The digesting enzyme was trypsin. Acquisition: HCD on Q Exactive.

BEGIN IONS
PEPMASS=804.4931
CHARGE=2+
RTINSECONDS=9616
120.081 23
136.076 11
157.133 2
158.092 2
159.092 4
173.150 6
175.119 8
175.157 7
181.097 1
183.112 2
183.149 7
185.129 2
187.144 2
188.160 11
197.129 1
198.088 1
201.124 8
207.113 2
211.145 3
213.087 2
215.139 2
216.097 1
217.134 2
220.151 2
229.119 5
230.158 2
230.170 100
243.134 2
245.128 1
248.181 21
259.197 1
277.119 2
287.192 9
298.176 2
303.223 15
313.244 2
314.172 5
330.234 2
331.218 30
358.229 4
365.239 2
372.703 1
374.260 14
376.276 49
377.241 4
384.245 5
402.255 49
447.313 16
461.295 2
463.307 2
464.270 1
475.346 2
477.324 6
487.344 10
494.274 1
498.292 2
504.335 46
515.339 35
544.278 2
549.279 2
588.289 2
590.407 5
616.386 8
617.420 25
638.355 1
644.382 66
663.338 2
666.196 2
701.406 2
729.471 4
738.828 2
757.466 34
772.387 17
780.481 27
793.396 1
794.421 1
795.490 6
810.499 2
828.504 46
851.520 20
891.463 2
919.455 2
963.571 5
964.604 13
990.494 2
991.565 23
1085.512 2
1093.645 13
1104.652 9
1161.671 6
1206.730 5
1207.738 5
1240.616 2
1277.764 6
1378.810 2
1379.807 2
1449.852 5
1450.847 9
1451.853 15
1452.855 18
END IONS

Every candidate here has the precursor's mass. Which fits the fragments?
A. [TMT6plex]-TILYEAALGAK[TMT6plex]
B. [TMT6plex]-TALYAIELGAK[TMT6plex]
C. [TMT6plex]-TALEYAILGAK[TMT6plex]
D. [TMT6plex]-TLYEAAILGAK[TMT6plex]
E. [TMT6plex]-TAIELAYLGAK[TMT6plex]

Answer: E, [TMT6plex]-TAIELAYLGAK[TMT6plex].

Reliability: almost certain, 99%
Marked peaks:
- intact tag, 230.170
- b4, 644.382
- b2, 402.255
- y1, 376.276
- b6, 828.504
- y3, 504.335
- b3, 515.339
- b5, 757.466
- b1, 331.218
- y5, 780.481
- y4, 617.420
- b7, 991.565
- y6, 851.520
- y2, 447.313
- a1, 303.223
- a2, 374.260
- y7, 964.604
- y8, 1093.645
- immonium Y, 136.076
- a3, 487.344
- b8, 1104.652
- a4, 616.386
- parent-18(2+), 795.490
- y10, 1277.764
- b9, 1161.671
- b2-18, 384.245
- a7, 963.571
- y9 iso1, 1207.738
- AIE internal, 314.172
- y9, 1206.730
- a5, 729.471
- IE internal, 243.134
- AI internal, 185.129
- IE-28 internal, 215.139
- b6-18, 810.499
- AI-28 internal, 157.133